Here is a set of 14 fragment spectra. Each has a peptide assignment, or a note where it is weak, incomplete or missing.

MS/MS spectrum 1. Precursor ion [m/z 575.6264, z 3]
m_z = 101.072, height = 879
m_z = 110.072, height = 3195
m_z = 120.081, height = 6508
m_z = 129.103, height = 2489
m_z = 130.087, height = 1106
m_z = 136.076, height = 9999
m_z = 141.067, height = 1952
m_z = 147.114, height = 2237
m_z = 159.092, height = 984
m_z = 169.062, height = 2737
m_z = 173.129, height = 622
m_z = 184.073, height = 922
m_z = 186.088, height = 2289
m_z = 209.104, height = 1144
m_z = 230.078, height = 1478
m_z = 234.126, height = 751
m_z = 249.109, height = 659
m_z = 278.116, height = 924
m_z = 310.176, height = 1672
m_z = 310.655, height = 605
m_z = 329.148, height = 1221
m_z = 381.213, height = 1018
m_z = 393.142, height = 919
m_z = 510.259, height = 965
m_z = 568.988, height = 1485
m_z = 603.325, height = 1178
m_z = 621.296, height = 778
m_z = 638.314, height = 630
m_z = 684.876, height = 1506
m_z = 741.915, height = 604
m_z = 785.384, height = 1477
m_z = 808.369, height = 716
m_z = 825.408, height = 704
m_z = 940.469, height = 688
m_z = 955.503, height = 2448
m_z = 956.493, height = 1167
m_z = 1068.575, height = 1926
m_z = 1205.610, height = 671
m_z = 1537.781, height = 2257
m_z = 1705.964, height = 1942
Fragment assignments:
147.114 y1 +K
310.176 y2 +Y
381.213 y3 +A
510.259 y4 +E
638.314 y5 +Q
785.384 y6 +F
955.503 y8 +GL
1068.575 y9 +L
1205.610 y10 +H
603.325 y10(2+)
1537.781 y13 +NFA
186.088 b2 +AN
825.408 b8
129.103 y1-18
130.087 y1-17
621.296 y5-17
310.655 y5-18(2+)
169.062 b2-17
808.369 b8-17
209.104 internal AH
329.148 internal QEA
101.072 Q immonium
110.072 H immonium
120.081 F immonium
136.076 Y immonium
Peptide call: ANNFAHLGLFQEAYK at M+2, secure
Theoretical neutral mass: 1721.8526 Da
Share of listed intensity explained: 75%
Backbone bonds with an ion: 11 of 14

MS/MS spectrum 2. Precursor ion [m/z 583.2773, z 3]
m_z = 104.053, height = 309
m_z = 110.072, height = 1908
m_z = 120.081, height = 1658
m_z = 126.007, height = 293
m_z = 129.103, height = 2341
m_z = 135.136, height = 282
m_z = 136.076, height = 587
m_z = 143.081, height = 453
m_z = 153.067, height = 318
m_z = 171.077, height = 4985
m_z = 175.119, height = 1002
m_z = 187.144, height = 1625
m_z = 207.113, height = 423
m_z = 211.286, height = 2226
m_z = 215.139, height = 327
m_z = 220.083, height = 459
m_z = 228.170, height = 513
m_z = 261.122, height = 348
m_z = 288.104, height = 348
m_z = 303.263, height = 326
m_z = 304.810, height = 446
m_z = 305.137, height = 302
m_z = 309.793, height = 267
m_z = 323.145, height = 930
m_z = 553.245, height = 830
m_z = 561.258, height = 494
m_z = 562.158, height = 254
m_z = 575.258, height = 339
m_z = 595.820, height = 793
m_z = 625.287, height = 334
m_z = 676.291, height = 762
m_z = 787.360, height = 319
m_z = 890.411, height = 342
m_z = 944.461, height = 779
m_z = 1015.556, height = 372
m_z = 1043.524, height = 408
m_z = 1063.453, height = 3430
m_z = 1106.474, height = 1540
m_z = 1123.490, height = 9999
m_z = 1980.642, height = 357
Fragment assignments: no ion series assigned
Peptide call: unknown

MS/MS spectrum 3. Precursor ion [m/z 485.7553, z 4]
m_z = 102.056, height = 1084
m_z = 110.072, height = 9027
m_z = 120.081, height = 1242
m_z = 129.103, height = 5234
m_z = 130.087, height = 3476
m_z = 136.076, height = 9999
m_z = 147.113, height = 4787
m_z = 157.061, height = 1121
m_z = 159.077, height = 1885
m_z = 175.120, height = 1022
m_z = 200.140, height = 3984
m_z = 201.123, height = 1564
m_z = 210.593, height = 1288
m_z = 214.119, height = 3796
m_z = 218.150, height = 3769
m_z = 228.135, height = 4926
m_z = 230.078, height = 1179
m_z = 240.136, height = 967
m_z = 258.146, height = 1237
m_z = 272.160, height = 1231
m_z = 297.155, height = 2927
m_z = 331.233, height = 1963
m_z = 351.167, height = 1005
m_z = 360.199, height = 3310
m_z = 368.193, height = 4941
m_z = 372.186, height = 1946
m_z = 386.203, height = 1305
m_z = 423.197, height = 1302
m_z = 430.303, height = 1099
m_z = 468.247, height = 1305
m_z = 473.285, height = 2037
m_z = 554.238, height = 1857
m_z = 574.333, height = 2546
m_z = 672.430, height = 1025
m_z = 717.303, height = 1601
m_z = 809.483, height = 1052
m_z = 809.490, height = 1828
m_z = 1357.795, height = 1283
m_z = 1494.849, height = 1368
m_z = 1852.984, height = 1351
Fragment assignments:
147.113 y1 +K
218.150 y2 +A
331.233 y3 +L
430.303 y4 +V
672.430 y6 +EL
809.490 y7 +H
1357.795 y13
1494.849 y14 +H
1852.984 y17 +N[+0.9840]NE
129.103 y1-18
130.087 y1-17
200.140 y2-18
201.123 y2-17
228.135 internal GVA
423.197 internal EHGV
102.056 E immonium
110.072 H immonium
Peptide call: SN[+0.9840]NEHGVAHAIHELVLAK, favoured / SNN[+0.9840]EHGVAHAIHELVLAK, outside chance

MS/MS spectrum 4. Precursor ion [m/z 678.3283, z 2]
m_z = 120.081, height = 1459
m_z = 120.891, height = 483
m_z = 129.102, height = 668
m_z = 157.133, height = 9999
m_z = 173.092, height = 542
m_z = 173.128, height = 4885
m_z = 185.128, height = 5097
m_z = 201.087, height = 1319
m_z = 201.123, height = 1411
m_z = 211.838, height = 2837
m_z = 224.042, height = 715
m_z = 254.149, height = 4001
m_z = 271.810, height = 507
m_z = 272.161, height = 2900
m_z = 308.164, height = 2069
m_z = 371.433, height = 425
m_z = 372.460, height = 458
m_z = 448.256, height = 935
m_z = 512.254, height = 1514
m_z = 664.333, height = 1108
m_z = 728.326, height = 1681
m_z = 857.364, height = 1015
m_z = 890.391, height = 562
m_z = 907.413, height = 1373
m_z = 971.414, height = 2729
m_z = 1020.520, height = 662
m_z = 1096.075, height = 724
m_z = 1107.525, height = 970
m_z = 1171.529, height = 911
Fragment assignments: no ion series assigned
Peptide call: unassigned

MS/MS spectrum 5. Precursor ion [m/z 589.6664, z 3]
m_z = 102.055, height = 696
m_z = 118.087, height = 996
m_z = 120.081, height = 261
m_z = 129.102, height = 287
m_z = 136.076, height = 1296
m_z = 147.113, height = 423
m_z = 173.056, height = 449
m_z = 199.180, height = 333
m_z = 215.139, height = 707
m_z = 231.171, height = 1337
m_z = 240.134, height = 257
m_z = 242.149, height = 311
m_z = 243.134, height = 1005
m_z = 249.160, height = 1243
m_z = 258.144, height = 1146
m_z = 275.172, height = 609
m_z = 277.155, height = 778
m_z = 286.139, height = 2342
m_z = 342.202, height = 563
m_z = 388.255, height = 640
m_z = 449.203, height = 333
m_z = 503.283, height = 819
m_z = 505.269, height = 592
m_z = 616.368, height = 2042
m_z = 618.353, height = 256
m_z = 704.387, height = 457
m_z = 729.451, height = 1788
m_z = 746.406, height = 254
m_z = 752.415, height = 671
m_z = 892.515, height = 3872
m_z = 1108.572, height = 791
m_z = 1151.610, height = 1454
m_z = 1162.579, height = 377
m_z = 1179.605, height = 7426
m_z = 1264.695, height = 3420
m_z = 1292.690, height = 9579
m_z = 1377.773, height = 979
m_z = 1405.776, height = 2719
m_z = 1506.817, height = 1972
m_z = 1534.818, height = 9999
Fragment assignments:
118.087 y1 +V
231.171 y2 +L
752.415 b7
1108.572 b11
1179.605 b12 +A
1292.690 b13 +I
1405.776 b14 +I
1534.818 b15 +E
342.202 y3-18
1162.579 b12-17
1151.610 a12
1264.695 a13
1377.773 a14
1506.817 a15
173.056 internal GD
215.139 internal IE-28
243.134 internal IE
102.055 E immonium
Peptide call: LGPRRGDGAPMAIIELV at M+2, probable
Theoretical neutral mass: 1763.9716 Da
Share of listed intensity explained: 69%
Backbone bonds with an ion: 7 of 16

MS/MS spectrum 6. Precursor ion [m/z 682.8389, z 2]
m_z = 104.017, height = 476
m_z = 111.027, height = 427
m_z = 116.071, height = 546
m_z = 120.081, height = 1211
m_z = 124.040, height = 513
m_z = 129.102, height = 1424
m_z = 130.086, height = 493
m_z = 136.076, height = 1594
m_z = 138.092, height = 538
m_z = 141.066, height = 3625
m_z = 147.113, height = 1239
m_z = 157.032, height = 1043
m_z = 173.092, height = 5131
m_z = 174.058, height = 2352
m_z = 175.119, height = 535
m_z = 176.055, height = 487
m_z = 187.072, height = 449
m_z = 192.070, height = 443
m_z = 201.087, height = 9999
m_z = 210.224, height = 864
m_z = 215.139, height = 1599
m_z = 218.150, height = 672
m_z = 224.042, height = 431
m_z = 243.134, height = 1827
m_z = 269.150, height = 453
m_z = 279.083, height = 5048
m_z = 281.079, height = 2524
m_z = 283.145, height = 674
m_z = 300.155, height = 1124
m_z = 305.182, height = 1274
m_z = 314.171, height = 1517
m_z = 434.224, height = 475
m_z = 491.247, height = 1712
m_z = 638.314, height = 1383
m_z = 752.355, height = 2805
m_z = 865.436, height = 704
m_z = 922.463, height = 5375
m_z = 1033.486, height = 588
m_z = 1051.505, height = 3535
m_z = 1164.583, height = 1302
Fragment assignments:
147.113 y1 +K
218.150 y2 +A
305.182 y3 +S
434.224 y4 +E
491.247 y5 +G
638.314 y6 +F
752.355 y7 +N
865.436 y8 +I
922.463 y9 +G
1051.505 y10 +E
1164.583 y11 +L
201.087 b2 +GE[+14.0157]
314.171 b3 +L
129.102 y1-18
130.086 y1-17
1033.486 y10-18
173.092 a2
187.072 internal EG
215.139 internal LE-28
243.134 internal LE
300.155 internal LEG
120.081 F immonium
Peptide call: GE[+14.0157]LEGINFGESAK, probable
Theoretical neutral mass: 1363.6620 Da
Share of listed intensity explained: 67%
Backbone bonds with an ion: 11 of 12

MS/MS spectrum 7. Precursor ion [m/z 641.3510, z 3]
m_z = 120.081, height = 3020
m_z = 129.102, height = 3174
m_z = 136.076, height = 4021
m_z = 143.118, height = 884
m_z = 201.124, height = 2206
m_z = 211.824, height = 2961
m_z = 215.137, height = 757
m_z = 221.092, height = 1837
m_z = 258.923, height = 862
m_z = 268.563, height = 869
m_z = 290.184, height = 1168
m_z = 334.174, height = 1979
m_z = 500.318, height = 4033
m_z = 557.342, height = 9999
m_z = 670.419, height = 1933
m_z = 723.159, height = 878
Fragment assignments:
290.184 y2 +TR[+14.0157]
500.318 y4 +PI
557.342 y5 +G
670.419 y6 +I
221.092 b2 +YG
334.174 b3 +L
201.124 internal SL
215.137 internal IT
120.081 F immonium
136.076 Y immonium
Peptide call: YGLVAFASSLDQIGPITR[+14.0157], uncertain

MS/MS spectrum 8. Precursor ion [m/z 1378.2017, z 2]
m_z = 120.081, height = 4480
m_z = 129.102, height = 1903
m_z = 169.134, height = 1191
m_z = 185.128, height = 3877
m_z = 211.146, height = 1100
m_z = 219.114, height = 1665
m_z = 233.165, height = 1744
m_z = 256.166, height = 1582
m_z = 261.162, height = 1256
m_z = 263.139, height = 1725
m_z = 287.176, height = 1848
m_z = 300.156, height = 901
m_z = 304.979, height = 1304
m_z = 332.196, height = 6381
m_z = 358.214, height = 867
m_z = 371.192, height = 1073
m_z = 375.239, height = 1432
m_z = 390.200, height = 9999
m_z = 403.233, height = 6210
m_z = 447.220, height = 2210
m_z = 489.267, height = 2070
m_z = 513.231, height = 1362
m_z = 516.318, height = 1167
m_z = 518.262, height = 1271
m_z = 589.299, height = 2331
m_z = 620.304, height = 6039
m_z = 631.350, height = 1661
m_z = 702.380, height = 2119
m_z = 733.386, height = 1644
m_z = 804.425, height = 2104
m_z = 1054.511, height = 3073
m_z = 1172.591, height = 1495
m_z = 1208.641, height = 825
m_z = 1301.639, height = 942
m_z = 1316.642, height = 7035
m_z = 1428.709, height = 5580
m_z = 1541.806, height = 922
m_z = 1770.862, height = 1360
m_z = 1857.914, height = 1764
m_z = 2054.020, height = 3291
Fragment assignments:
390.200 y4
489.267 y5 +V
620.304 y6 +M
733.386 y7 +I
804.425 y8 +A
1172.591 y12
1428.709 y15 +GAQ
1541.806 y16 +I
1770.862 y19 +GGD
1857.914 y20 +S
2054.020 y22 +PV
185.128 b2 +AL
332.196 b3 +F
403.233 b4 +A
516.318 b5 +L
631.350 b6 +D
702.380 b7 +A
129.102 y1-18
1054.511 y23-17(2+)
375.239 a4
219.114 internal FA
300.156 internal ALD
371.192 internal ALDA
447.220 internal FALD
513.231 internal PVSGGD
120.081 F immonium
Peptide call: ALFALDAPVSGGDIGAQN[-17.0265]GTLAIMVGGEK, favoured

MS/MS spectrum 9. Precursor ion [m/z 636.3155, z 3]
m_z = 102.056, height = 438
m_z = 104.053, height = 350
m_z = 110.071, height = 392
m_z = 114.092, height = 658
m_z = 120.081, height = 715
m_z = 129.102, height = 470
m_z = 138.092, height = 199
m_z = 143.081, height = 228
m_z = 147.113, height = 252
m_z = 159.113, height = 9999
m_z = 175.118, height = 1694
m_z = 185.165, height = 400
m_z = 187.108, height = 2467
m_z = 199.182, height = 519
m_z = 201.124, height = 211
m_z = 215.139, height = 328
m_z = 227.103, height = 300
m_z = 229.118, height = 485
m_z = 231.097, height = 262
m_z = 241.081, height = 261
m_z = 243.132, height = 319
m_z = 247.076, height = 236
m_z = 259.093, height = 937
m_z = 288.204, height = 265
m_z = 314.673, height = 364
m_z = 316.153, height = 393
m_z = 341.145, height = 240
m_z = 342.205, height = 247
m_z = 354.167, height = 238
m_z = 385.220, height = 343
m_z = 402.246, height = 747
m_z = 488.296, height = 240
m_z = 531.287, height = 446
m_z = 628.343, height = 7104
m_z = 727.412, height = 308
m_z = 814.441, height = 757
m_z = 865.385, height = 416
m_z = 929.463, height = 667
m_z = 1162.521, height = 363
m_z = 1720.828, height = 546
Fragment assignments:
175.118 y1 +R
288.204 y2 +I
402.246 y3 +N
531.287 y4 +E
628.343 y5 +P
314.673 y5(2+)
727.412 y6 +V
814.441 y7 +S
929.463 y8 +D
1720.828 y15
187.108 b2 +SV
316.153 b3 +E
865.385 b8
385.220 y3-17
1162.521 b11-18
159.113 a2
201.124 internal VE-28
227.103 internal PE
229.118 internal VE
341.145 internal PEN
102.056 E immonium
Peptide call: SVEELVADLDSVPENIR with a sodium ion in place of a proton (+21.982 Da) (unlocalised), probable

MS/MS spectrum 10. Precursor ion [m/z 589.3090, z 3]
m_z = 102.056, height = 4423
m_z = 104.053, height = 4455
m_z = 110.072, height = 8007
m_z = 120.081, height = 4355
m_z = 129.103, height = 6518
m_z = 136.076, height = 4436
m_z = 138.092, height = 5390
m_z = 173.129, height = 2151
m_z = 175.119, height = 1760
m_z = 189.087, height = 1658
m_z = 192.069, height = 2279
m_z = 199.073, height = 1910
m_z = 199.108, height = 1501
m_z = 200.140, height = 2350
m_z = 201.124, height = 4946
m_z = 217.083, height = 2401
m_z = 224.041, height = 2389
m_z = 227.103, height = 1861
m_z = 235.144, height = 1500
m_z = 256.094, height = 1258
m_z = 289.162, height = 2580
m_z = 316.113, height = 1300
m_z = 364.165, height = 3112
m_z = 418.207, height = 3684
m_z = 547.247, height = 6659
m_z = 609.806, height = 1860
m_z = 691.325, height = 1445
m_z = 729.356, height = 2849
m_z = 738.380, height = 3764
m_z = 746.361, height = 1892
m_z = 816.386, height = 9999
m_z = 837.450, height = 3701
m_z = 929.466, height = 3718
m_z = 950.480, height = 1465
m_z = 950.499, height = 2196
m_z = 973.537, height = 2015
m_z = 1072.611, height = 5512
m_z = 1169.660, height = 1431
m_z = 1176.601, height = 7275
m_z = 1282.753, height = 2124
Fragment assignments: no ion series assigned
Peptide call: no peptide assigned

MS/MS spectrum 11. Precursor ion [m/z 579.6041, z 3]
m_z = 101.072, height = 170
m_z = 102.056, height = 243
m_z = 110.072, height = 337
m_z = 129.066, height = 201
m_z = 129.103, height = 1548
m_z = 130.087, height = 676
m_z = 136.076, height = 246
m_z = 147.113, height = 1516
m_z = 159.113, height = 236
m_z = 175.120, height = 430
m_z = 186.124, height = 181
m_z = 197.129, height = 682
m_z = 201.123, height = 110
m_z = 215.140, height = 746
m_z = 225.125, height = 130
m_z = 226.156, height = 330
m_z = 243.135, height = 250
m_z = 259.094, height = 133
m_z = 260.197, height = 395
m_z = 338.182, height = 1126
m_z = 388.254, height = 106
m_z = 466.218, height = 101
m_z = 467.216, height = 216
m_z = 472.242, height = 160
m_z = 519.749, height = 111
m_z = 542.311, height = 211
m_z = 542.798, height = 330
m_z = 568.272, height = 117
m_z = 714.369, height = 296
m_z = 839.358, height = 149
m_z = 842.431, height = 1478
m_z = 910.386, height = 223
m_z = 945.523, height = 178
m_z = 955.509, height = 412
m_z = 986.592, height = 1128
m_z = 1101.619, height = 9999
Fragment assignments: no ion series assigned
Peptide call: unidentified

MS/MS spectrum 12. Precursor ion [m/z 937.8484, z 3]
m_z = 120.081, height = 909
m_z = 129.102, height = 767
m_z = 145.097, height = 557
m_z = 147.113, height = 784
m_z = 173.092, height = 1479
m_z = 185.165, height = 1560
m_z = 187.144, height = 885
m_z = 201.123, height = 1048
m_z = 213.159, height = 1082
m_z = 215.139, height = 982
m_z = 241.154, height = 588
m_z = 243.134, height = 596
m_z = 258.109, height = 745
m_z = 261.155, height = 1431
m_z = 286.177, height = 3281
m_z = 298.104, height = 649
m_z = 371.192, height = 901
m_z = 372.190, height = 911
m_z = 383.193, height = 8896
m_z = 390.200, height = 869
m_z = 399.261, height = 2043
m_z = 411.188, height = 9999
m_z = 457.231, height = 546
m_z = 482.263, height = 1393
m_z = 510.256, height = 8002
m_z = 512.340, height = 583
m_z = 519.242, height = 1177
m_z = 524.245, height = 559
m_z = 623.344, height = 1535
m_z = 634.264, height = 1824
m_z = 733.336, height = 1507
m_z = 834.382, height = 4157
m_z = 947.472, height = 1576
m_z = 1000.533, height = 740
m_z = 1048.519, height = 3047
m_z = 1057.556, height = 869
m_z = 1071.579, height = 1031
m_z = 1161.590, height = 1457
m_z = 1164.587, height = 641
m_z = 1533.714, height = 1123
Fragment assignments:
147.113 y1 +K
1000.533 y10
1071.579 y11 +A
173.092 b2 +TA
286.177 b3 +I
399.261 b4 +L
512.340 b5 +I
129.102 y1-18
201.123 y2-17
372.190 y4-17
145.097 a2
Peptide call: TAILIDDIIDTAGTITLAANALVE[+14.0157]NGAK, outside chance

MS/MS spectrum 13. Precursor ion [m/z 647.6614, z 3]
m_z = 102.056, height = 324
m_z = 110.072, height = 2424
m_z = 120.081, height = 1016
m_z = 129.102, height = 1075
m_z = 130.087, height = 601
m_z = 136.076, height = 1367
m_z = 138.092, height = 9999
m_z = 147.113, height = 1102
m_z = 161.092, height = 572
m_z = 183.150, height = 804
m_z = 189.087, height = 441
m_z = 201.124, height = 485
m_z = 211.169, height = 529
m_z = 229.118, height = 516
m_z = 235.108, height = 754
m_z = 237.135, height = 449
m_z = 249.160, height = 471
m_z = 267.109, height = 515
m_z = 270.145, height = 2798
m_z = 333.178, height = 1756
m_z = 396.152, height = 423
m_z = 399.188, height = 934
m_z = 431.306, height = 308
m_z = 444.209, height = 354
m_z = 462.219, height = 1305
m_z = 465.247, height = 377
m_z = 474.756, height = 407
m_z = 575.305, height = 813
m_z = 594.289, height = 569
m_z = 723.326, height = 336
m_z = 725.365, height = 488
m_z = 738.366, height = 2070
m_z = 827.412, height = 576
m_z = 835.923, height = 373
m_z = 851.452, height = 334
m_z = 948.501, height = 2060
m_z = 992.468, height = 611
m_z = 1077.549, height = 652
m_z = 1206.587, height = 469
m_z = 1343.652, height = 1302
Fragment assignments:
147.113 y1 +K
138.092 y2(2+) +Q
948.501 y9
474.756 y9(2+)
992.468 b9
725.365 b14(2+)
129.102 y1-18
130.087 y1-17
201.124 internal TV
229.118 internal DI
102.056 E immonium
110.072 H immonium
Peptide call: TEPNHKGDILGTVSSEQK at M+1, uncertain / IDKAKNLSEEDIYQM[+15.9949]K, outside chance

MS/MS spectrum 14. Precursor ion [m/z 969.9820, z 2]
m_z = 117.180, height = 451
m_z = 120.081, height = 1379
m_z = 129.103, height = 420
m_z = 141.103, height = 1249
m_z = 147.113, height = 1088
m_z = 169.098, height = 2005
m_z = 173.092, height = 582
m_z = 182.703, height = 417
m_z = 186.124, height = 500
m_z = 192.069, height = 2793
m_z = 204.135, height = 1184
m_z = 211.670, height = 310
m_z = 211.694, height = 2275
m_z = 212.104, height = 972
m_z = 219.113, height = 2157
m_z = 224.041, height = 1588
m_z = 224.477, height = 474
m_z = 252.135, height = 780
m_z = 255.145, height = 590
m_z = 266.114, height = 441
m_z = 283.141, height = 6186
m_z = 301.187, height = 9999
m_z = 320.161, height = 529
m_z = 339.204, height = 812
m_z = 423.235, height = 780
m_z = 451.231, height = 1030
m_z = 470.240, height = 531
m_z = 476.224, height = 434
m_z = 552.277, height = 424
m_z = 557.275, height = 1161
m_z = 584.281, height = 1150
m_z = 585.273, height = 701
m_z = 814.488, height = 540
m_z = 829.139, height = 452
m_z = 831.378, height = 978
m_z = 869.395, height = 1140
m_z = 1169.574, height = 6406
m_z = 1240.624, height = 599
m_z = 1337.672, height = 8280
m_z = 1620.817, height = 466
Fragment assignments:
147.113 y1 +K
204.135 y2 +G
301.187 y3 +P
831.378 y8
1169.574 y11 +PQL
1240.624 y12 +A
1337.672 y13 +P
219.113 b2 +FA
320.161 b3 +T
129.103 y1-18
186.124 y2-18
470.240 b5-18
584.281 b6-18
585.273 b6-17
141.103 internal PA-28
169.098 internal PA
173.092 internal AT
212.104 internal NP
283.141 internal PAN
339.204 internal PQL
451.231 internal PANPA
120.081 F immonium
Peptide call: FATPANPAPQLSENGE[+14.0157]PGK, uncertain / FATPANPAPQLSE[+14.0157]NGEPGK, uncertain

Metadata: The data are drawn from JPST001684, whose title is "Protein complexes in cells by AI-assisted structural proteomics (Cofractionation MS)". The biological source of the sample is Bacillus subtilis subsp. subtilis str. 168. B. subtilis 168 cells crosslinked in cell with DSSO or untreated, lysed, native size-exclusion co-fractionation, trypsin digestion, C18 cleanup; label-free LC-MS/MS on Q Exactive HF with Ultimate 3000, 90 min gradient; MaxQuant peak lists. Proteins were proteolysed with trypsin.